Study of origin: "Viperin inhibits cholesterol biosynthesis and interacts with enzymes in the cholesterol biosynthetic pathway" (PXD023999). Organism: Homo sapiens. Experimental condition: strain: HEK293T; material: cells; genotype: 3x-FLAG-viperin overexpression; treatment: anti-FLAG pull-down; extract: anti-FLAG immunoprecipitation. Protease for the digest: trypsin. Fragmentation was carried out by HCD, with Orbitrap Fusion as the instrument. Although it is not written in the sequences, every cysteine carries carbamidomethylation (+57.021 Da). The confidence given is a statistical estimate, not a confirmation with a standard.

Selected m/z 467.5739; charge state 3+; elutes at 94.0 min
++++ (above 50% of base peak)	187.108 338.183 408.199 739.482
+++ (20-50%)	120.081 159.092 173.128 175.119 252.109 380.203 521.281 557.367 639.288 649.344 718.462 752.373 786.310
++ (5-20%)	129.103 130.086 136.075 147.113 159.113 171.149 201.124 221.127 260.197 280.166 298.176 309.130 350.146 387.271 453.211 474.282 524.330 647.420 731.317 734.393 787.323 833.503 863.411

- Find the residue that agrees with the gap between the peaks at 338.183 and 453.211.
  Gap: 115.028 | Match: aspartate (D) | Residue mass: 115.027

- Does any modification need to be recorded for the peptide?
  None to report.

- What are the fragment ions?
  136.08 [imm Y], 159.09 [imm W], 175.12 [y1], 252.11 [b2], 309.13 [b3], 338.18 [y2], 380.20 [a4], 408.20 [b4], 453.21 [y3], 521.28 [b5], 639.29 [y4], 649.34 [b6], 752.37 [y5], 863.41 [y6-NH3]

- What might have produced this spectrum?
  HNGVIQLWDYR
Match probability: 0.99
Competing matches: -

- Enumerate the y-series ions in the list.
  y1, y2, y3, y4 and y5.

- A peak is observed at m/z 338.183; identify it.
  The signal at m/z 338.183 corresponds to y2, namely the last 2 residues (YR), charge 1+.